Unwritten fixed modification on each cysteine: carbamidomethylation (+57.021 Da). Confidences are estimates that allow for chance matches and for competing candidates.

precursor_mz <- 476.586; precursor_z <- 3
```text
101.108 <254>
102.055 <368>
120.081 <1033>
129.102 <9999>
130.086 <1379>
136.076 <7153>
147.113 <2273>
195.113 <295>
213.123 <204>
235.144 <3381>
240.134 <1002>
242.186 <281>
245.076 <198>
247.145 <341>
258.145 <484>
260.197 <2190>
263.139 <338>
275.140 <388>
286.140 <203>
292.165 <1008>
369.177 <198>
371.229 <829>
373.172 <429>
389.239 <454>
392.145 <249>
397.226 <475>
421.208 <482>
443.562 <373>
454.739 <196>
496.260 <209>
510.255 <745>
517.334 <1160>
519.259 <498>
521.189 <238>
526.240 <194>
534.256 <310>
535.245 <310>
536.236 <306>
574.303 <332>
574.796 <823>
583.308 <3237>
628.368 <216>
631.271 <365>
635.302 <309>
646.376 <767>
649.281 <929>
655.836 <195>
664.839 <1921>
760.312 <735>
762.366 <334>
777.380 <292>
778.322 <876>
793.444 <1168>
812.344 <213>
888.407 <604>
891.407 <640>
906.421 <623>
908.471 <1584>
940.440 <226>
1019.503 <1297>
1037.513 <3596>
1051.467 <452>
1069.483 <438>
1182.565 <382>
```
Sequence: VYKEDFEKEIK
How sure: almost certain, 99%
Not ruled out: none found
Calculated mass: 1426.7344 Da | Matched intensity: 85% | Bonds covered: 10 of 10 | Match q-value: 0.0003 | Organism: Homo sapiens | Residues the ladder does not order: none
Peak labels: 147.113 (y1) | 260.197 (y2) | 389.239 (y3) | 517.334 (y4) | 646.376 (y5) | 793.444 (y6) | 397.226 (y6++) | 908.471 (y7) | 454.739 (y7++) | 1037.513 (y8) | 519.259 (y8++) | 583.308 (y9++) | 664.839 (y10++) | 443.562 (y10+++) | 263.139 (b2) | 635.302 (b5) | 129.102 (y1-H2O) | 130.086 (y1-NH3) | 242.186 (y2-H2O) | 371.229 (y3-H2O) | 628.368 (y5-H2O) | 1019.503 (y8-H2O) | 510.255 (y8-H2O++) | 574.303 (y9-H2O++) | 574.796 (y9-NH3++) | 655.836 (y10-H2O++) | 235.144 (a2) | 240.134 (int(KE-H2O)) | 245.076 (int(ED)) | 258.145 (int(KE)) | 292.165 (int(YK)) | 373.172 (int(KED)) | 392.145 (int(EDF)) | 421.208 (int(YKE)) | 521.189 (int(EDFE)) | 534.256 (int(FEKE)) | 536.236 (int(YKED)) | 101.108 (immonium K) | 102.055 (immonium E) | 120.081 (immonium F) | 136.076 (immonium Y)

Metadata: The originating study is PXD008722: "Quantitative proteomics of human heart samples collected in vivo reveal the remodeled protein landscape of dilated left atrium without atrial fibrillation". The sample comes from Homo sapiens. Sample conditions: material: right atrium biopsy; clinical group: mitral valve regurgitation; fraction: 7. Proteins were cut into peptides with trypsin. Instrument: Q Exactive, HCD.